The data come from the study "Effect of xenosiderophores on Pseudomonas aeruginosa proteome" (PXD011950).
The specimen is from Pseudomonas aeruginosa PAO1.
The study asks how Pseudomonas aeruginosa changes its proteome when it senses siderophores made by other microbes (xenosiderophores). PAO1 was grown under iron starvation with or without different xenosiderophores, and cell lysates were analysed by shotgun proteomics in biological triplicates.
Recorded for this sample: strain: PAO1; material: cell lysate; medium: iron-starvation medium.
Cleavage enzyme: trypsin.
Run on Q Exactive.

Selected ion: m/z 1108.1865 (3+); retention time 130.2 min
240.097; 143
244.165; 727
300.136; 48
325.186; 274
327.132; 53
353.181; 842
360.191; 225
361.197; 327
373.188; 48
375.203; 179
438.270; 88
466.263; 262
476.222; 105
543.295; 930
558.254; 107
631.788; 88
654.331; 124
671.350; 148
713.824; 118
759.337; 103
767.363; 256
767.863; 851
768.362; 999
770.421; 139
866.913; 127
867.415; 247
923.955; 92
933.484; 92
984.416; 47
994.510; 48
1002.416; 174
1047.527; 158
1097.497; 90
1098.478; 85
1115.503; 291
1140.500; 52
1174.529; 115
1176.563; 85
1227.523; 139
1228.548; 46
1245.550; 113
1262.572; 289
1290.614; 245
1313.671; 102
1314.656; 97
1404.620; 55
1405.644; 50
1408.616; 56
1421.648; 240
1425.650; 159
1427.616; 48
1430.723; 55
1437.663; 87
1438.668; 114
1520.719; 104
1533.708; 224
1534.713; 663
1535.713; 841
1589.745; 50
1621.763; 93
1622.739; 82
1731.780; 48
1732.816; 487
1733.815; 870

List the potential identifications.
QMIEEQQDIFYYITVMNENYVQPAMPK
Match confidence: 0.99

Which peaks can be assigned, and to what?
244.165 y2; 300.136 int PAM; 325.186 int VQP; 373.188 b3; 375.203 y3; 543.295 y5; 654.331 y6-17; 671.350 y6; 759.337 b6; 770.421 y7; 933.484 y8; 984.416 b8-18; 1002.416 b8; 1047.527 y9; 1097.497 b9-18; 1098.478 b9-17; 1115.503 b9; 1176.563 y10; 1245.550 b10-17; 1262.572 b10; 1290.614 y11; 1404.620 y12-17; 1408.616 b11-17; 1421.648 y12; 1425.650 b11; 1520.719 y13; 1621.763 y14

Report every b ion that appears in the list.
b3, b6, b8, b9, b10 and b11.

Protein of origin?
Pyruvate dehydrogenase E1 component (aceE, Q59637), residues 670 to 696.

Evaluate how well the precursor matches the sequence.
A theoretical m/z of 1108.1871 puts the error at -0.6 ppm.